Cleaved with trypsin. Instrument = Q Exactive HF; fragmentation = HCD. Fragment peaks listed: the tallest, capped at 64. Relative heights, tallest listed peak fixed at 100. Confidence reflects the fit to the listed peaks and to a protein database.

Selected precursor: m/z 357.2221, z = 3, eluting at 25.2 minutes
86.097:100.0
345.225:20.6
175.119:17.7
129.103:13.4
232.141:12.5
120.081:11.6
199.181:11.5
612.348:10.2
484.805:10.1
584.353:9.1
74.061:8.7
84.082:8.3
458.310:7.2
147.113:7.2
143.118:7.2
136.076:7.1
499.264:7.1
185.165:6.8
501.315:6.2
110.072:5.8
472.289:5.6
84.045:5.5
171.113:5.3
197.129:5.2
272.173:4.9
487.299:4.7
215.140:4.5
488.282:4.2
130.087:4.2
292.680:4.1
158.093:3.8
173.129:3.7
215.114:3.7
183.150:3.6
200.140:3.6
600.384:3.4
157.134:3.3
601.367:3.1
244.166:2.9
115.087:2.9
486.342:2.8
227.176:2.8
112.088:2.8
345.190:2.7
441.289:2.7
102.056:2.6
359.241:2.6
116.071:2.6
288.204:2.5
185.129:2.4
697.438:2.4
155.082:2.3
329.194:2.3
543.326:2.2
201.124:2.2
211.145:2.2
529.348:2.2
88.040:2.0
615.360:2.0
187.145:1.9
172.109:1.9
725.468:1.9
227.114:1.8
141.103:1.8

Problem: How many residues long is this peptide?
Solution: 10 residues in total.

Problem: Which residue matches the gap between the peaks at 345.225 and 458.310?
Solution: Delta = 113.085; match: leucine or isoleucine (L/I) (residue mass 113.084).

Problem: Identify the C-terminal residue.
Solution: Arginine, symbol R.

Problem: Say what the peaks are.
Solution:
| m/z | ion |
|---|---|
| 86.097 | immonium L/I |
| 345.225 | y3+ |
| 175.119 | y1+ |
| 232.141 | y2+ |
| 199.181 | LL-CO internal |
| 612.348 | b6+ |
| 484.805 | y9++ |
| 584.353 | a6+ |
| 74.061 | a1+ |
| 458.310 | y4+ |
| 143.118 | GL-CO internal |
| 499.264 | b5+ |
| 171.113 | GL internal |
| 158.093 | y1-NH3+ |
| 215.114 | y2-NH3+ |
| 227.176 | LL internal |
| 112.088 | immonium R-NH3 |
| 345.190 | b3+ |
| 441.289 | y8++ |
| 155.082 | PG internal |
| 725.468 | y7+ |

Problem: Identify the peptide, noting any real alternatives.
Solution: {"TSRPGLLIGR": "very strong"}